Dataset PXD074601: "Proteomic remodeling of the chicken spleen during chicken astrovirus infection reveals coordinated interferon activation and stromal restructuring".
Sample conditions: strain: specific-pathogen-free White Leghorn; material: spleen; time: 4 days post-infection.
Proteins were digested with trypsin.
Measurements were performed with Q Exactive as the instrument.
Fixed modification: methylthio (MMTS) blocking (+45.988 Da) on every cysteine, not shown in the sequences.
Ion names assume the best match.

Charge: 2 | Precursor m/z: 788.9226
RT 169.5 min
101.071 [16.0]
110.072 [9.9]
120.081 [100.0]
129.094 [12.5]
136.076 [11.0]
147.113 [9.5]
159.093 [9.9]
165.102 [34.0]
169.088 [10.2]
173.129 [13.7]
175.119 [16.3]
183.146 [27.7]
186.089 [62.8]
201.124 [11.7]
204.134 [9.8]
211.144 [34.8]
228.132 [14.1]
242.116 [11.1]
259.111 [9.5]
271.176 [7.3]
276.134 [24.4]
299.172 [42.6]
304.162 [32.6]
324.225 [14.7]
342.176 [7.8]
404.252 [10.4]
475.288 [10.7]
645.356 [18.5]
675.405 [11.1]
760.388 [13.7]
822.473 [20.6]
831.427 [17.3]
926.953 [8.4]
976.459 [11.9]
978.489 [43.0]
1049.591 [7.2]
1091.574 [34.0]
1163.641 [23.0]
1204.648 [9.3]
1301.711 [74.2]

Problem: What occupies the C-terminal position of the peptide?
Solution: Arginine [R].

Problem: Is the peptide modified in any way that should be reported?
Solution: No reportable modification.

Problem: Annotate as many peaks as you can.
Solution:
175.119,y1 +R
304.162,y2 +E
645.356,y5 +LLD
760.388,y6 +D
831.427,y7 +A
978.489,y8 +F
1091.574,y9 +L
1204.648,y10 +L
1301.711,y11 +P
276.134,b2 +FQ
259.111,b2-NH3
211.144,int(PL)
101.071,Imm-Q
120.081,Imm-F

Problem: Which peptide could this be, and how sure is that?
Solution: FQPLLFADLLDER [0.99]

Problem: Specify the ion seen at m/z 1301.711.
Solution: The peak at m/z 1301.711 is the ion y11, which here means the last 11 residues (PLLFADLLDER), charge 1+.